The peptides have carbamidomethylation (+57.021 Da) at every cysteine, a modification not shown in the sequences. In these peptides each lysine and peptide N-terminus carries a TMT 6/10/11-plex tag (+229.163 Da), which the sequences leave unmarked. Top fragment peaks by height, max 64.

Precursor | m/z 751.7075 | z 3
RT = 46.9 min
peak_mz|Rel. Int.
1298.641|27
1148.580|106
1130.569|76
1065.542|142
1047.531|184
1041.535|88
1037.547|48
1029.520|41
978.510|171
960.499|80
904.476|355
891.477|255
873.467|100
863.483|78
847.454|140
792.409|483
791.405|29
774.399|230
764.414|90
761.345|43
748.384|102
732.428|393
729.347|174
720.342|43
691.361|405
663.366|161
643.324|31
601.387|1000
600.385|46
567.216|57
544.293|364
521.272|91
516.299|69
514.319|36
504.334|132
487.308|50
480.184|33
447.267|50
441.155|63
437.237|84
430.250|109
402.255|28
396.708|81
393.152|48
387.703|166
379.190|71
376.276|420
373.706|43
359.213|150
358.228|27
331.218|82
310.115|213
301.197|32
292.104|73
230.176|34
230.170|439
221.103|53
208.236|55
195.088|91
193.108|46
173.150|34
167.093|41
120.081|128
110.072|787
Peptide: EANFTVSSM(ox)HGDMPQK
Reliability: 99%
Calculated mass: 2252.0971 Da | Mass error: +1.6 ppm | Bond coverage: 15 of 15 | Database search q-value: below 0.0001 | Protein: Eukaryotic initiation factor 4A-III (EIF4A3, P38919) | Location: 299-314 | Observed mass: 2252.101 Da | Stretches of unproven order: none
Ion assignments: 110.07 immonium H | 120.08 immonium F | 167.09 HG-CO internal | 195.09 HG internal | 230.17 cleaved tag | 301.20 y3++ | 310.12 HGD internal | 331.22 a1+ | 359.21 b1+ | 376.28 y1+ | 402.26 a2+ | 430.25 b2+ | 441.16 HGDM internal | 487.31 y2-NH3+ | 504.33 y2+ | 516.30 a3+ | 521.27 y7++ | 544.29 b3+ | 601.39 y3+ | 663.37 a4+ | 691.36 b4+ | 732.43 y4+ | 761.35 b12++ | 764.41 a5+ | 774.40 b5-H2O+ | 792.41 b5+ | 847.45 y5+ | 863.48 a6+ | 873.47 b6-H2O+ | 891.48 b6+ | 904.48 y6+ | 960.50 b7-H2O+ | 978.51 b7+ | 1037.55 a8+ | 1041.54 y7+ | 1047.53 b8-H2O+ | 1065.54 b8+ | 1148.58 b9-CH4SO+ | 1298.64 y10-CH4SO+

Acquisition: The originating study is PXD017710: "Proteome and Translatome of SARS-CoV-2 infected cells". Biological source: Homo sapiens. Sample details: run type: fraction series; material: cells; fraction: 7. Proteolytic enzyme: trypsin. The instrument in this experiment was Q Exactive HF; ions were fragmented by HCD.